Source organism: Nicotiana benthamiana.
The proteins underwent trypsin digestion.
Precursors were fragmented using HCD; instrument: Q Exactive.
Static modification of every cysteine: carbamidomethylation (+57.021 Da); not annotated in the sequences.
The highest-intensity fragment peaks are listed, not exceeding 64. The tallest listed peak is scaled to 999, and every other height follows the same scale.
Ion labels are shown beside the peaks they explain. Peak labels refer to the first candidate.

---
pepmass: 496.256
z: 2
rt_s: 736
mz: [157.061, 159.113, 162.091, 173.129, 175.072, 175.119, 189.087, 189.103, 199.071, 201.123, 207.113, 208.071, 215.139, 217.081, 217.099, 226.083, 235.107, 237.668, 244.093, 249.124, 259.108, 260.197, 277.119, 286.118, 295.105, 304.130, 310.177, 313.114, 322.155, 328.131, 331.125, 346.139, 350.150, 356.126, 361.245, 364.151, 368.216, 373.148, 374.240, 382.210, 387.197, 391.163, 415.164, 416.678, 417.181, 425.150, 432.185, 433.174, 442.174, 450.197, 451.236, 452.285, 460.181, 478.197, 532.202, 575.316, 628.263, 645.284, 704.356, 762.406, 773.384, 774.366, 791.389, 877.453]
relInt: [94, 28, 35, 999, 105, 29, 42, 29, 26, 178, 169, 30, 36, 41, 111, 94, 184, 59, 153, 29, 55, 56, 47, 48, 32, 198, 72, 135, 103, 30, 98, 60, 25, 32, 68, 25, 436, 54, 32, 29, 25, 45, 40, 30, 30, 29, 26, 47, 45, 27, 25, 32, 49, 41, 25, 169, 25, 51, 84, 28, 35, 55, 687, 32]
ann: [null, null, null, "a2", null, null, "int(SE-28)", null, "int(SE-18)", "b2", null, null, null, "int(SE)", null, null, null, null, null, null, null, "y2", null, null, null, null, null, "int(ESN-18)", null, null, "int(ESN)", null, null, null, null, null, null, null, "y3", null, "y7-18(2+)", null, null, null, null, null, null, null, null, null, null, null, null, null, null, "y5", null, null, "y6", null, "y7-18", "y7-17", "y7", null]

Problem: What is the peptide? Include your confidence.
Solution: SLSESNNLK (confidence 98%)

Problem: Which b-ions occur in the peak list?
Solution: b2.